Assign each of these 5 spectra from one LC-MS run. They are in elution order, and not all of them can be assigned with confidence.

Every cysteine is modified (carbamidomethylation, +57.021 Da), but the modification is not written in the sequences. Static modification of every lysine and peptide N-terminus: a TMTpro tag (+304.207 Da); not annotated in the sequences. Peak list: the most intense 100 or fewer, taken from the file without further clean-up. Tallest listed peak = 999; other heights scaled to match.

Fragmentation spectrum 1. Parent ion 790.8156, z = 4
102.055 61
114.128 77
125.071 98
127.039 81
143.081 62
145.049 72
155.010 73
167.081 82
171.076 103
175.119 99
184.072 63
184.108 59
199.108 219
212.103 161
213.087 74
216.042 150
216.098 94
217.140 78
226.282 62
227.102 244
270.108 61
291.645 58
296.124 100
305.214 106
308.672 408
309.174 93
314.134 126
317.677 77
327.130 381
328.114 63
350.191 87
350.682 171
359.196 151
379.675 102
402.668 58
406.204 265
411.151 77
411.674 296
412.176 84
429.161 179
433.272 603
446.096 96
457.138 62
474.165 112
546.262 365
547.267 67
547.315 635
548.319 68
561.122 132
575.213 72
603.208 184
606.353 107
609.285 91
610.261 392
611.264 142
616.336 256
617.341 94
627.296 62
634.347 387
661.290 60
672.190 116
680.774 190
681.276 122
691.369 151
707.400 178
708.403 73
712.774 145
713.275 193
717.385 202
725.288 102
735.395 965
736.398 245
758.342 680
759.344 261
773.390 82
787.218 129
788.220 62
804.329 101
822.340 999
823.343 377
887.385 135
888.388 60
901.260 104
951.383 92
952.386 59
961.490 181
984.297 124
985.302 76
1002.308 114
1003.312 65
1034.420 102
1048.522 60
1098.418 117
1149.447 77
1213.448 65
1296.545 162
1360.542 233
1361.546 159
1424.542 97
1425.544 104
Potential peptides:
#1 QNSTPESDY[Phospho]DNTPNDM[Oxidation]EPDGM[Oxidation]GSSR	80%
#2 QNSTPESDYDNT[Phospho]PNDM[Oxidation]EPDGM[Oxidation]GSSR	20%
Positional isomers that this scan does not fully resolve.
Assignments (best match):
- y8, 822.340
- b4, 735.395
- y8-CH4SO, 758.342
- b2, 547.315
- b1, 433.272
- y6, 610.261
- b3, 634.347
- PND internal, 327.130
- y8 13C, 823.343
- y6-CH4SO, 546.262
- y8++, 411.674
- y4, 406.204
- y8-CH4SO 13C, 759.344
- b3-H2O, 616.336
- b4 13C, 736.398
- PE internal, 227.102
- y13-CH4SO, 1360.542
- TP internal, 199.108
- b4-H2O, 717.385
- y13++ 13C, 713.275
- y13-CH4SO++, 680.774
- PNDM[Oxidation]E internal, 603.208
- b6, 961.490
- PESD internal, 429.161
- a4, 707.400
- PN internal, 212.103
- y13-CH4SO 13C, 1361.546
- Imm-Y(ph), 216.042
- y13++, 712.774
- y6 13C, 611.264
- y9-CH4SO, 887.385
- SDY[Phospho]D internal, 561.122
- PESDY[Phospho]D internal, 787.218
- PES internal, 314.134
- y13-CH4SO++ 13C, 681.276
- y10, 1098.418
- PESDY[Phospho] internal, 672.190
- PNDM[Oxidation] internal, 474.165
- a3, 606.353
- cleaved tag, 305.214
- y13 13C, 1425.544
- y7, 725.288
- y8-CH4SO++, 379.675
- y10-CH4SO, 1034.420
- y8-H2O, 804.329
- PES-H2O internal, 296.124
- y1, 175.119
- y13, 1424.542
- SDY[Phospho] internal, 446.096
- NT internal, 216.098
- b3-H2O 13C, 617.341
- y9, 951.383
- y8++ 13C, 412.176
- y11-CH4SO, 1149.447
- PD internal, 213.087
- a4 13C, 708.403
- b2 13C, 548.319
- y6-CH4SO 13C, 547.267
- y11, 1213.448
- PESDY[Phospho]D internal 13C, 788.220
- Imm-E, 102.055
- PDG internal, 270.108
- y7-CH4SO, 661.290
- y9-CH4SO 13C, 888.388
- b7, 1048.522
- PN-CO internal, 184.108
- y9 13C, 952.386
- y8-H2O++, 402.668

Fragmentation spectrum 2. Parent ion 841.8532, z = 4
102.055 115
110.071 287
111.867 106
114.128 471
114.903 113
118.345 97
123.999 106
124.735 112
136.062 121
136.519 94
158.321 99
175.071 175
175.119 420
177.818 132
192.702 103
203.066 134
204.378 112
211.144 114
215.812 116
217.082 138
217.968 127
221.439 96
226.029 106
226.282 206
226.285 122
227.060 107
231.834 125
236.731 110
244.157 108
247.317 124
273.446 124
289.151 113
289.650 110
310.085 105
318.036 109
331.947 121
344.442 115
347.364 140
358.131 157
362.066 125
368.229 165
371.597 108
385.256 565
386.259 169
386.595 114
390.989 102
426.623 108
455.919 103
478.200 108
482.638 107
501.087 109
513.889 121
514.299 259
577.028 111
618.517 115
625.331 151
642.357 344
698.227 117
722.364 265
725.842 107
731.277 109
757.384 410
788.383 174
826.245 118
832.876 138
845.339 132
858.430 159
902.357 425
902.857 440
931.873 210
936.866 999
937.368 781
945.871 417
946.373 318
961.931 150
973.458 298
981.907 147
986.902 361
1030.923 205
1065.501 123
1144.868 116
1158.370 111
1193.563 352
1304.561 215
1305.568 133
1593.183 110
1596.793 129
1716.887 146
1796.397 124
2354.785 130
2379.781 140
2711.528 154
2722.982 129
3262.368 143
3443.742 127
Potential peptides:
#1 SQSDLDDQHDY[Phospho]DSVASDEDTDQEPLR	99%
Chemical formula: C127[13C]7H204N35[15N]2O62P | Theoretical neutral mass: 3363.3861 Da | Mass error: -0.7 ppm | Order taken from the database: S1-D4, L5-D7, H9-D12, V14-A15, S16-E18, P24-L25
Assignments:
- b13-H2O++, 936.866
- b13-H2O++ 13C, 937.368
- y3, 385.256
- b12++ 13C, 902.857
- b12++, 902.357
- y1, 175.119
- b13++, 945.871
- y6, 757.384
- b8, 1193.563
- y5, 642.357
- b13++ 13C, 946.373
- y8, 973.458
- Imm-H, 110.071
- b4, 722.364
- y4, 514.299
- y11, 1304.561
- b15++, 1030.923
- SD-CO internal, 175.071
- y3 13C, 386.259
- y3-NH3, 368.229
- y7, 858.430
- y5-NH3, 625.331
- DT internal, 217.082
- SD internal, 203.066
- y11 13C, 1305.568
- b7, 1065.501
- Imm-E, 102.055
- PL internal, 211.144

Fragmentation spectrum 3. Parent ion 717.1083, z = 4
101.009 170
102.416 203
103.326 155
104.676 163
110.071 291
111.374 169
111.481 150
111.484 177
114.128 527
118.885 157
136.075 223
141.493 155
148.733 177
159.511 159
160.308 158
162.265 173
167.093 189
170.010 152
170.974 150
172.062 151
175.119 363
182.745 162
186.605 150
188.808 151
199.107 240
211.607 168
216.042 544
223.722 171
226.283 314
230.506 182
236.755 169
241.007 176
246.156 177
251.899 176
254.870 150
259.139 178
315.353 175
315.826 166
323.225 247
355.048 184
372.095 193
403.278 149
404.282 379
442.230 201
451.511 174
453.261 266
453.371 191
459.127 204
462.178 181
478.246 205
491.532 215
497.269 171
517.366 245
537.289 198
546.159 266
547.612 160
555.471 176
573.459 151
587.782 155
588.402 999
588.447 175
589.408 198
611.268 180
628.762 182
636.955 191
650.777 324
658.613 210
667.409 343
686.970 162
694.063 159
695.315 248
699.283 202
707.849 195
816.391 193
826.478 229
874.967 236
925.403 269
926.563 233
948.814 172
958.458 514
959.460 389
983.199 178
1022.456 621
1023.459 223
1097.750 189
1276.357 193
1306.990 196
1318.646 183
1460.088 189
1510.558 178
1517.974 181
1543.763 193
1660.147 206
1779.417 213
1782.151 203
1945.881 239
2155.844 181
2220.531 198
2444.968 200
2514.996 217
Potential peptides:
#1 VLAPASTLQSSY[Phospho]QIPTENSM[Oxidation]TAR	70%
#2 VLAPAS[Phospho]TLQSSYQIPTENSM[Oxidation]TAR	10%
#3 VLAPAST[Phospho]LQSSYQIPTENSM[Oxidation]TAR	5%
Positional isomers that this scan does not fully resolve.
Assignments (best match):
- b3, 588.402
- y9, 1022.456
- Imm-Y(ph), 216.042
- y9-CH4SO, 958.458
- y9-CH4SO 13C, 959.460
- b1, 404.282
- y1, 175.119
- y8, 925.403
- y6, 695.315
- b2, 517.366
- b7-H2O, 926.563
- Imm-Y, 136.075
- y9 13C, 1023.459
- b3 13C, 589.408
- y2, 246.156

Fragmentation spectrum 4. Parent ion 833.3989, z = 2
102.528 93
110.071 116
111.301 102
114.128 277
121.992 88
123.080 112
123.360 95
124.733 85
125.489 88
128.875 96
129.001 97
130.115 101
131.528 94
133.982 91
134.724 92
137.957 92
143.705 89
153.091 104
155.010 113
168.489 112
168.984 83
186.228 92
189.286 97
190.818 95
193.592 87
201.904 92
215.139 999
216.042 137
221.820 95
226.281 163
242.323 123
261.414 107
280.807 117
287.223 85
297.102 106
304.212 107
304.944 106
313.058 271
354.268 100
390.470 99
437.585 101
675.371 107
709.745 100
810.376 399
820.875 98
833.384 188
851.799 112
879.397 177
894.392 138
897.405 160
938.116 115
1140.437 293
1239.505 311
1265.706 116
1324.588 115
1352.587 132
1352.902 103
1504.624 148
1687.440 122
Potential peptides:
#1 SCGSNSY[Phospho]VLVPV	99%
Chemical formula: C63[13C]7H114N15[15N]2O25PS | Theoretical neutral mass: 1664.7806 Da | Mass error: +1.6 ppm | Order taken from the database: S1-N5, P11-V12
Assignments:
- y2, 215.139
- b5, 810.376
- b8, 1239.505
- b7, 1140.437
- b6-H2O, 879.397
- b6, 897.405
- Imm-Y(ph), 216.042
- b9, 1352.587
- a9, 1324.588

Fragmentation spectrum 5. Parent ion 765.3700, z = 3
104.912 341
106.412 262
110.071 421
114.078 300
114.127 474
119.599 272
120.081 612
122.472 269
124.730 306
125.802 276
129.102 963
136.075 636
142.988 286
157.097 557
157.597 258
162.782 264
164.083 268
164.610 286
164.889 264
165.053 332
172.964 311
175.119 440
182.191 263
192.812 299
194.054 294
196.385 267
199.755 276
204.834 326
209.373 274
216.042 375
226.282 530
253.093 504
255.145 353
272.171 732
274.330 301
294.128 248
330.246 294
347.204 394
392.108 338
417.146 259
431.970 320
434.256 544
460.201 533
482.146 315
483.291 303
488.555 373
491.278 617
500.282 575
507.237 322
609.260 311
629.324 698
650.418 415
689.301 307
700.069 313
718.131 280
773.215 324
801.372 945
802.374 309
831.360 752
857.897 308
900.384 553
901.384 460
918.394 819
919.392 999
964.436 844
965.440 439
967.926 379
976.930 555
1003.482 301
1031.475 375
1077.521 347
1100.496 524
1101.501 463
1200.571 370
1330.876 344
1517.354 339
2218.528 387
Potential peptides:
#1 EGPY[Phospho]SISVLYGDEEVPR	99%
Chemical formula: C93[13C]7H154N21[15N]2O36P | Theoretical neutral mass: 2293.0840 Da | Mass error: +1.8 ppm | Order taken from the database: P3-Y4, S7-V8, G11-D12, E14-V15
Assignments:
- y7, 801.372
- y8, 964.436
- b5, 918.394
- b4, 831.360
- y2, 272.171
- y5, 629.324
- Imm-Y, 136.075
- b2, 491.278
- y4, 500.282
- b5-H2O, 900.384
- b1, 434.256
- b7-H2O, 1100.496
- b7-H2O 13C, 1101.501
- b5-H2O 13C, 901.384
- y1, 175.119
- y8 13C, 965.440
- Imm-Y(ph), 216.042
- b6, 1031.475
- y2-NH3, 255.145
- y9, 1077.521
- y7 13C, 802.374
- a6, 1003.482

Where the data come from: Origin (species): Homo sapiens. Urea lysis, reduction/alkylation, trypsin digestion, C18 desalting, TMTpro labelling and pooling, anti-phosphotyrosine (4G10, PT-66) immunoprecipitation plus Fe-NTA enrichment; 140-min C18 nanoLC gradient, DDA on Orbitrap Exploris 480. Recorded for this sample: material: cultured cancer cells; medium: RPMI-1640 with 10% FBS; extract: phosphotyrosine peptide immunoprecipitation then Fe-NTA enrichment. Proteolysis: trypsin. Instrument: Orbitrap Exploris 480, HCD.